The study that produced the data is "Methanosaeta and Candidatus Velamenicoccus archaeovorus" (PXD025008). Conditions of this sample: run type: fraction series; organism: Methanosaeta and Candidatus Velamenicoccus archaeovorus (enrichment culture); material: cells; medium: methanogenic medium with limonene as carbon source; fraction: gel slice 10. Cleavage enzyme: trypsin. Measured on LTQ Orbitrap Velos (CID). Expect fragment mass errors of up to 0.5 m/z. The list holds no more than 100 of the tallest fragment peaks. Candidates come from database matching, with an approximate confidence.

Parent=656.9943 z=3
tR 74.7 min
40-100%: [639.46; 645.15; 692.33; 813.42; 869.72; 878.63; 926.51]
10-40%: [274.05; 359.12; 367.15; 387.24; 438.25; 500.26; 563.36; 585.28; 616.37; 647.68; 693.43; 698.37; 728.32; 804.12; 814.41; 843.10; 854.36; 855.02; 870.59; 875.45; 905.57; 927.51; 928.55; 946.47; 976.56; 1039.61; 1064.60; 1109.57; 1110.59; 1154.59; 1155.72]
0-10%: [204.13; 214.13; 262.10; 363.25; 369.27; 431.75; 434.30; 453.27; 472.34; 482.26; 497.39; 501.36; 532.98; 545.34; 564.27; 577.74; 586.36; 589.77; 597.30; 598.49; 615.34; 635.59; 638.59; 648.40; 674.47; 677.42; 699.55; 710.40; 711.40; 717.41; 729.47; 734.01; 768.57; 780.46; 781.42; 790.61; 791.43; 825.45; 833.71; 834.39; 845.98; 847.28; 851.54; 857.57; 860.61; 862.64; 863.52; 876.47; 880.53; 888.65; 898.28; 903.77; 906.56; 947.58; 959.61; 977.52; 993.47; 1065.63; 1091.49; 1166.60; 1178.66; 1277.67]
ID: NVASMITYLANVEEATSR (99%)
Mods: none
Elemental formula: C83H137N23O30S
Monoisotopic mass: 1967.9622 Da
Bonds covered: 14 of 17
Observed mass: 1967.961 Da
Order not fixed by the main ion series: N1-V2, S4-M5, S17-R18
Fragment annotation:
262.10  y(2)
363.25  y(3)
434.30  y(4)
563.36  y(5)
692.33  y(6)
791.43  y(7)
905.57  y(8)
976.56  y(9)
677.42  y(12)++
734.01  y(13)++
843.10  y(15)++
878.63  y(16)++
214.13  b(2)
616.37  b(6)
717.41  b(7)
880.53  b(8)
993.47  b(9)
497.39  b(9)++
1064.60  b(10)
532.98  b(10)++
1178.66  b(11)
1277.67  b(12)
639.46  b(12)++
768.57  b(14)++
804.12  b(15)++
854.36  b(16)++
869.72  y(16)-H2O++
545.34  y(10)++ or y(5)-H2O
564.27  y(5) 13C
693.43  y(6) 13C
906.56  y(8) 13C
977.52  y(9) 13C
1065.63  b(10) 13C